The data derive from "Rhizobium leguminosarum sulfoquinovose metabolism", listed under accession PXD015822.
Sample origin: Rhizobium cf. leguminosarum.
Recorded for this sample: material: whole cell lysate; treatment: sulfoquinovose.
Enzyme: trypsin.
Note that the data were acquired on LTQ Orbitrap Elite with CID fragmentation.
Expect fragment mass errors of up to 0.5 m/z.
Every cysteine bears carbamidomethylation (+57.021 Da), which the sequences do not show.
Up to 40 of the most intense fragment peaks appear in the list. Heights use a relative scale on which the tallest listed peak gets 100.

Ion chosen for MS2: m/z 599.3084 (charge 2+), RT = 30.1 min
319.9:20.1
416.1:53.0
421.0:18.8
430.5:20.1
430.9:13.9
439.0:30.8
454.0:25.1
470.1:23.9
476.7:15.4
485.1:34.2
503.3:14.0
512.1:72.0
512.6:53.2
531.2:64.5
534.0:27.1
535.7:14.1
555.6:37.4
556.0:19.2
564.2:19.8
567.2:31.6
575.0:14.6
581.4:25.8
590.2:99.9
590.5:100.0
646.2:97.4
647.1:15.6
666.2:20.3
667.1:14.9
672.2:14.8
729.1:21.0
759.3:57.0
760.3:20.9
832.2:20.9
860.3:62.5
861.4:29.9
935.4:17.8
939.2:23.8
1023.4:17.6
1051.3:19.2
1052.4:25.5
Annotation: 590.5 -> prec-H2O(2+); 646.2 -> y5; 512.1 -> y8(2+); 531.2 -> y4; 860.3 -> y7; 759.3 -> y6; 416.1 -> y3; 555.6 -> y9(2+); 439.0 -> b4; 861.4 -> y7+i; 760.3 -> y6+i; 319.9 -> b3-H2O; 1051.3 -> b9; 421.0 -> b4-H2O; 1023.4 -> y8; 647.1 -> y5+i; 503.3 -> y8-H2O(2+); 430.9 -> y7(2+)
Proposed sequence: SSYTIDDLRK
Confidence: high
Elemental formula: C51H84N14O19; Calculated mass: 1196.6037 Da; Error: -1.2 ppm; Intensity explained: 56%; Measured neutral mass: 1196.602 Da